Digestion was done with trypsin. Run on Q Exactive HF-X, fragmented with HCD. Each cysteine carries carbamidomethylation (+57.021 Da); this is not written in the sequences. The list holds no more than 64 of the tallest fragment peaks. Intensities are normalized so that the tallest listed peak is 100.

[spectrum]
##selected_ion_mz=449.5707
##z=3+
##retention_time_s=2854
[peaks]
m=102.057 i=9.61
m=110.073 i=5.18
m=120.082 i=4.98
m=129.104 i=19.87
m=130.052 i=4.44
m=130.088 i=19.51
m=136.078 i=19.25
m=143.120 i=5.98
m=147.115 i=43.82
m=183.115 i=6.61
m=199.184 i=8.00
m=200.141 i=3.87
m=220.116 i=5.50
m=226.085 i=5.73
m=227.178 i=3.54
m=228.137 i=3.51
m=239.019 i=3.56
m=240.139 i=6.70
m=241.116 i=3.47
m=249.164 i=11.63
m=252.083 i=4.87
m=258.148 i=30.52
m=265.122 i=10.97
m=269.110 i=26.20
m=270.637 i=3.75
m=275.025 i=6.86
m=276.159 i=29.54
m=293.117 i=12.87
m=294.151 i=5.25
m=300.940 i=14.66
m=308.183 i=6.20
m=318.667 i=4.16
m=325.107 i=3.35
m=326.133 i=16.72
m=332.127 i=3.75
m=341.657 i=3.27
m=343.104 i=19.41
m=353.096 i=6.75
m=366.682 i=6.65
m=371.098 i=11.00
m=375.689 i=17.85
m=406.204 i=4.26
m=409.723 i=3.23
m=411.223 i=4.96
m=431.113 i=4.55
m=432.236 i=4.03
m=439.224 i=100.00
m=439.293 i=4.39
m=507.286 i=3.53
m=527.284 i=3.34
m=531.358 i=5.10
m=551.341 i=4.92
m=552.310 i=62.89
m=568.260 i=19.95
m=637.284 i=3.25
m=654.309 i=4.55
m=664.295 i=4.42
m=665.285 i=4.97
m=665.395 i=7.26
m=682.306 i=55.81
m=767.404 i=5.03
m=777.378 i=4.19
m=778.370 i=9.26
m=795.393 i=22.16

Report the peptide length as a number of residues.
11 residues in total.

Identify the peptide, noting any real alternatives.
MHGLENLLYEK [99%]

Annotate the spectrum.
y1 (147.115), y2 (276.159), y3 (439.224), y3(2+) (220.116), y4 (552.310), y5 (665.395), b2 (269.110), b3 (326.133), b5 (568.260), b6 (682.306), b6(2+) (341.657), b7 (795.393), y1-H2O (129.104), y1-NH3 (130.088), y2-H2O (258.148), b6-H2O (664.295), b6-NH3 (665.285), b7-H2O (777.378), b7-NH3 (778.370), a2 (241.116), a6 (654.309), internal LL-CO (199.184), internal NL-CO (200.141), internal LL (227.178), internal NL (228.137), internal YE-CO (265.122), internal YE (293.117), internal LYE (406.204), imm. E (102.057), imm. H (110.073), imm. Y (136.078)

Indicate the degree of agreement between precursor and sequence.
Theoretical m/z = 449.5640, thus error = +15.0 ppm.

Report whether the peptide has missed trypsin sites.
There are none.

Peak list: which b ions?
b2, b3, b5, b6 and b7.